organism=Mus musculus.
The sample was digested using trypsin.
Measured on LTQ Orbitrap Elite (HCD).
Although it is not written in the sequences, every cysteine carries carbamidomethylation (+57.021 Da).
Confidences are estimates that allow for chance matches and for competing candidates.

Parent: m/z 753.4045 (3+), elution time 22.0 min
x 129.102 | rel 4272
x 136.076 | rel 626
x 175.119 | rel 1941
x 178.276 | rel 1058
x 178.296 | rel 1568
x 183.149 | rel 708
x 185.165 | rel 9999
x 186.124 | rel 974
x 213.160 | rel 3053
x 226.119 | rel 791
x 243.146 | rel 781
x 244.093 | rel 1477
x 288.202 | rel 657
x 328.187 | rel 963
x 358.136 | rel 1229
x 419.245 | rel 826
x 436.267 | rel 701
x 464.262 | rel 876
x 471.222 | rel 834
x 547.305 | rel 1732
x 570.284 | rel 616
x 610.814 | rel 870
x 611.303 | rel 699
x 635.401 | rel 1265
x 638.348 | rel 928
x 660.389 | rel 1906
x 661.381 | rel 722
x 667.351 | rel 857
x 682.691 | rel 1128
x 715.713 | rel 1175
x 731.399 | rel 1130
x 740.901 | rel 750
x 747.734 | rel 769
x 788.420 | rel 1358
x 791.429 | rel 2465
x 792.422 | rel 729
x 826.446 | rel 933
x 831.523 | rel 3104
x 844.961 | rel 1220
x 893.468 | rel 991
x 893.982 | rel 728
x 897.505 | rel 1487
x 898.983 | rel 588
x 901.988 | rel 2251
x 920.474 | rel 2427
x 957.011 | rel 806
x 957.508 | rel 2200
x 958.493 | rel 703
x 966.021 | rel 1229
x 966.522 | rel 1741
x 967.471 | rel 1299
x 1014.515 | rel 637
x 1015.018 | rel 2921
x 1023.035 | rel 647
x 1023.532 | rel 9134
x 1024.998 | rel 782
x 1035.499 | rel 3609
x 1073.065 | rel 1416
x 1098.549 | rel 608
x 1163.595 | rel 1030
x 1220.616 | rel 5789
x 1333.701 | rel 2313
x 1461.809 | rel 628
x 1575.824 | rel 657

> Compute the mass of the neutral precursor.
A neutral mass of 2257.192 Da follows from (m/z − 1.00728) × 3.

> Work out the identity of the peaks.
y1 = 175.119, y2 = 288.202, y3 = 419.245, y4 = 547.305, y5 = 660.389, y6 = 791.429, y7 = 920.474, y8 = 1035.499, y9 = 1163.595, y10 = 1220.616, y10^2 = 610.814, y11 = 1333.701, y11^2 = 667.351, y12 = 1461.809, y12^2 = 731.399, y13 = 1575.824, y13^2 = 788.420, y14^2 = 844.961, y15^2 = 901.988, y16^2 = 966.021, y17^2 = 1023.532, y17^3 = 682.691, y18^2 = 1073.065, y18^3 = 715.713, b2 = 213.160, b3 = 328.187, b5 = 570.284, y15-17^2 = 893.468, y16-18^2 = 957.011, y16-17^2 = 957.508, y17-18^2 = 1014.515, y17-17^2 = 1015.018, a2 = 185.165, parent-17^3 = 747.734, internal GK = 186.124, internal NK = 243.146, internal DQ = 244.093, internal DQN = 358.136, internal DQNL = 471.222, y16^2 13C = 966.522

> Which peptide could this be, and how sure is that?
LVDQNLNKIGKDEMLQMIR
ID confidence: 99%